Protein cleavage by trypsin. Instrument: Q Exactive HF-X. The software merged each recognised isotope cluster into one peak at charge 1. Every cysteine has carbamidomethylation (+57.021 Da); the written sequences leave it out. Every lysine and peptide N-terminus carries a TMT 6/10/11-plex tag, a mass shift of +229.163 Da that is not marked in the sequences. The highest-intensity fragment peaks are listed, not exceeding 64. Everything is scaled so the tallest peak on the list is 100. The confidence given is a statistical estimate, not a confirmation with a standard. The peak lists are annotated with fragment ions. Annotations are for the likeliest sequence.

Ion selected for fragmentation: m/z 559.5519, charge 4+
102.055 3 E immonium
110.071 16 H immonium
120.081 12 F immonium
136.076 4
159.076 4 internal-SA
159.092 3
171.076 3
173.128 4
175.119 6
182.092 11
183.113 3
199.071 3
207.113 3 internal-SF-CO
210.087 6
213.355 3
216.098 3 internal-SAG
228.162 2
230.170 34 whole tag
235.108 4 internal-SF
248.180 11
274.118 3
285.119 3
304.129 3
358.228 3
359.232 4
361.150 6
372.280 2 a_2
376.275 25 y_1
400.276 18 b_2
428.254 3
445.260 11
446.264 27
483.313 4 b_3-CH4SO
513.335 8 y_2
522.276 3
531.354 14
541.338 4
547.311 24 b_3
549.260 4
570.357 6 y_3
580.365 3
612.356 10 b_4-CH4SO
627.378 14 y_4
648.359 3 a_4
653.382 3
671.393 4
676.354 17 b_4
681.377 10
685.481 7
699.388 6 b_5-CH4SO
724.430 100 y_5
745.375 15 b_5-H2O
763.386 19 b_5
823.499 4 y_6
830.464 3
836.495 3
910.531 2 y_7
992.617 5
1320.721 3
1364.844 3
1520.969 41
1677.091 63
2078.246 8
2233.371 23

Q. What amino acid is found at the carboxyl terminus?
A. Lysine, symbol K.

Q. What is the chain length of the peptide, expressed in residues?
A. Residue count: 18.

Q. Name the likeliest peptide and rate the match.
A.
- GLM[Oxidation]ESISAGSFSVPGGHK (confident)

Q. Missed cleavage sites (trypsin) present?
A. Zero missed sites.

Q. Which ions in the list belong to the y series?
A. y1, y2, y3, y4, y5, y6 and y7.

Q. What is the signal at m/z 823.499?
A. m/z 823.499 is labelled y_6, which refers to the last 6 residues (VPGGHK), charge 1+.

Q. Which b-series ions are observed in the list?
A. b2, b3, b4 and b5.